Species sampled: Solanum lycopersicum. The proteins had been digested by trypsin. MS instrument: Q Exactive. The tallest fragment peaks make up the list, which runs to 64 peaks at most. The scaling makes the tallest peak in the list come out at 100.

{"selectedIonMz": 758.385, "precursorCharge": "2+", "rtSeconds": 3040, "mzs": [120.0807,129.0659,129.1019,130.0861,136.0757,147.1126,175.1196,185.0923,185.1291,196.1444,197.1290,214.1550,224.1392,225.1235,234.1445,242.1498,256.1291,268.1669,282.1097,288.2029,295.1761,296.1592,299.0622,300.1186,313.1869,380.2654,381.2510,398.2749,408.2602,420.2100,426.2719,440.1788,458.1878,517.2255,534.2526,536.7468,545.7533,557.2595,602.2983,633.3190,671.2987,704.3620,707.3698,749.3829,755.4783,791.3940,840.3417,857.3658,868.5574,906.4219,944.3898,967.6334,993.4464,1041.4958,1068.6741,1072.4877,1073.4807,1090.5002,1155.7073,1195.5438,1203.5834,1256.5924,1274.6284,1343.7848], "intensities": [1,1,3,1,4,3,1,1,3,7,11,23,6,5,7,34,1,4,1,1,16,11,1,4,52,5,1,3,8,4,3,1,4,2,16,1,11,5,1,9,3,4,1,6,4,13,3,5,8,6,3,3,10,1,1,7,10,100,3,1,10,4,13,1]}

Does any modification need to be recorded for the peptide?
No, there is none to report.

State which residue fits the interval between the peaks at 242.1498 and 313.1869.
It works out to 71.0371, which fits alanine (A) (residue mass 71.0371).

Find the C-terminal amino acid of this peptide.
Lysine, written K.

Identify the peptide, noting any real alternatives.
QLALPSDSAVNGESK - 0.99

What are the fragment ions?
129.1019,y1-H2O
130.0861,y1-NH3
147.1126,y1
185.0923,int PS
185.1291,int LA
214.1550,a2
224.1392,b2-H2O
225.1235,b2-NH3
234.1445,y2
242.1498,b2
282.1097,int PSD-H2O
295.1761,b3-H2O
296.1592,b3-NH3
300.1186,int PSD
313.1869,b3
398.2749,a4
408.2602,b4-H2O
420.2100,y4
426.2719,b4
458.1878,int PSDSA
517.2255,y5-NH3
534.2526,y5
536.7468,y11-H2O++
545.7533,y11++
557.2595,int PSDSAV
602.2983,y12++
633.3190,y6
704.3620,y7
707.3698,b7-H2O
749.3829,parent-H2O++
791.3940,y8
906.4219,y9
993.4464,y10
1072.4877,y11-H2O
1073.4807,y11-NH3
1090.5002,y11
1203.5834,y12
1274.6284,y13